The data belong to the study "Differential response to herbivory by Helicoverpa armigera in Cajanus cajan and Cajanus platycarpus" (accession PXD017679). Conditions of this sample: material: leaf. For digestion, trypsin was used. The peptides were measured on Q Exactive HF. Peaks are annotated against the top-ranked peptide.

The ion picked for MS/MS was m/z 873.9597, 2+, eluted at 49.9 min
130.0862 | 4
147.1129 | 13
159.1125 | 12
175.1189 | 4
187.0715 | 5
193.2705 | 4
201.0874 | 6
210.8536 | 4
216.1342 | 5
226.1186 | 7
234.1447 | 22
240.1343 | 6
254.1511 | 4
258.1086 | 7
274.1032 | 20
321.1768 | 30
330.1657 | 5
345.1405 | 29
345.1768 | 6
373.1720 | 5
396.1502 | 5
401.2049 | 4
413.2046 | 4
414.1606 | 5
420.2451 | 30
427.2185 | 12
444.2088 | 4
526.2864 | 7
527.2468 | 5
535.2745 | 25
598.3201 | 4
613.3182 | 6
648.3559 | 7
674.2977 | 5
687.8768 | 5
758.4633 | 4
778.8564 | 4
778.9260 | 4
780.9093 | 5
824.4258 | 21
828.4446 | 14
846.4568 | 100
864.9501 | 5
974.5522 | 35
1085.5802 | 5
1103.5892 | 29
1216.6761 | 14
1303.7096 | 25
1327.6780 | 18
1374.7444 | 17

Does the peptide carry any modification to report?
None to report.

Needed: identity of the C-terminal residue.
K, lysine.

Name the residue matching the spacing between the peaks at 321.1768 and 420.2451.
The gap amounts to 99.0683; the matching residue is valine (V) at residue mass 99.0684.

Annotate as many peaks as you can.
147.11: y1 +K | 234.14: y2 +S | 321.18: y3 +S | 420.25: y4 +V | 535.27: y5 +D | 648.36: y6 +I | 846.46: y8 +PT | 974.55: y9 +K | 1103.59: y10 +E | 1216.68: y11 +L | 1303.71: y12 +S | 1374.74: y13 +A | 687.88: y13++ | 780.91: y15++ +GE | 824.43: y16++ +S | 373.17: b4 | 444.21: b5 +A | 1327.68: b13 | 130.09: y1-NH3 | 828.44: y8-H2O | 1085.58: y10-H2O | 226.12: b3-H2O | 159.11: a2 | 216.13: a3 | 345.18: a4 | 864.95: precursor-H2O++ | 187.07: GE internal | 201.09: EA internal | 258.11: GEA internal | 274.10: SGE internal | 330.17: SLE internal | 345.14: SGEA internal | 401.20: EASL internal | 427.22: PTID internal | 526.29: PTIDV internal | 613.32: PTIDVS internal

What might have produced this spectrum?
1) VSGEASLEKPTIDVSSK, probability 99%